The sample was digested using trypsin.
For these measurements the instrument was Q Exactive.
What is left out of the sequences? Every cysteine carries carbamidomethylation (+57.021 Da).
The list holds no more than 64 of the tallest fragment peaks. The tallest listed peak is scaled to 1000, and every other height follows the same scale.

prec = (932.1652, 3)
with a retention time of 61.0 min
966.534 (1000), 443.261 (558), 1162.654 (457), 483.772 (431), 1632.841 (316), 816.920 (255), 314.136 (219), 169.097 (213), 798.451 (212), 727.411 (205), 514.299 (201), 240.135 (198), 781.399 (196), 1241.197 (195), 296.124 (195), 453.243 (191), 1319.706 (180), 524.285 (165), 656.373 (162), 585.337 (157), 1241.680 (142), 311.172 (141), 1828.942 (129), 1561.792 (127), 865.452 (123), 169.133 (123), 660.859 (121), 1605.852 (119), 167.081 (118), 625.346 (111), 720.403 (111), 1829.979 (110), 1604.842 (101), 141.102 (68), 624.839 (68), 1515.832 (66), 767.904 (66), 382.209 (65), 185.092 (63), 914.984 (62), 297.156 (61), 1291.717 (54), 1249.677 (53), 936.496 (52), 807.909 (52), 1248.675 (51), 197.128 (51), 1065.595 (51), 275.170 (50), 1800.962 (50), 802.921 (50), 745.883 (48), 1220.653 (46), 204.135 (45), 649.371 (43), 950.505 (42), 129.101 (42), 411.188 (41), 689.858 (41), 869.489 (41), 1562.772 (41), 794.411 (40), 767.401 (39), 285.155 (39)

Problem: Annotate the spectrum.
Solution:
129.101 y1-H2O
141.102 internal AP-CO
167.081 b2-H2O
169.097 internal AP
169.133 internal PV-CO
185.092 b2
197.128 internal PV
204.135 y2
240.135 internal AAP
275.170 y3
285.155 internal AAAA
296.124 b3-H2O
297.156 internal PQA
311.172 internal PAAA
314.136 b3
382.209 internal PAAAA
411.188 b4
443.261 y5
453.243 internal PAAAAA
483.772 y12 2+
514.299 y6
585.337 y7
656.373 y8
727.411 y9
745.883 b15 2+
781.399 b16 2+
798.451 y10
807.909 b17-H2O 2+
816.920 b17 2+
865.452 b18 2+
869.489 y11
914.984 b19 2+
936.496 b9
966.534 y12
1065.595 y13
1162.654 y14
1241.197 y28 2+
1561.792 b16
1604.842 a17
1605.852 a17 isotope
1632.841 b17
1800.962 a19
1828.942 b19

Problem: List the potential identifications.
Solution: PSEPQALGRPTELGGAAPVPAAAAAAPAAGK (99%)

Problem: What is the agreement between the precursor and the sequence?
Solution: The theoretical m/z is 932.1664, which gives an error of -1.3 ppm.

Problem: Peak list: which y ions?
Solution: y2, y3, y5, y6, y7, y8, y9, y10, y11, y12, y13, y14 and y28.

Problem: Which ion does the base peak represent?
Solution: It is y12 at m/z 966.534: the last 12 residues (PAAAAAAPAAGK), charge 1+.